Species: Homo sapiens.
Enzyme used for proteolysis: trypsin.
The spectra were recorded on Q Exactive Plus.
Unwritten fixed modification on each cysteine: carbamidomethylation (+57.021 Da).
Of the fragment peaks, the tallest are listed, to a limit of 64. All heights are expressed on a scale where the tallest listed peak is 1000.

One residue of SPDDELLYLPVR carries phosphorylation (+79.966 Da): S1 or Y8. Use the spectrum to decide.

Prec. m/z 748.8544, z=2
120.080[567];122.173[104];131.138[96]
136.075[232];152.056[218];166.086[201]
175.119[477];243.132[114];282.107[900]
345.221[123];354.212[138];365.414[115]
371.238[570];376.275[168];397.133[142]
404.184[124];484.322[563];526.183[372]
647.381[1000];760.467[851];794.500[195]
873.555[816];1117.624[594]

What is seen for y5 at 647.381, y6 at 760.467 and y7 at 873.555 fits S1 and does not fit Y8. The location is S1: S[+79.9663]PDDELLYLPVR.

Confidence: 99%
Annotation: 136.08 -> immonium Y, 175.12 -> y1, 243.13 -> int EL, 282.11 -> b3-H3PO4, 354.21 -> y3-NH3, 371.24 -> y3, 397.13 -> b4-H3PO4, 484.32 -> y4, 526.18 -> b5-H3PO4, 647.38 -> y5, 760.47 -> y6, 873.56 -> y7, 1117.62 -> y9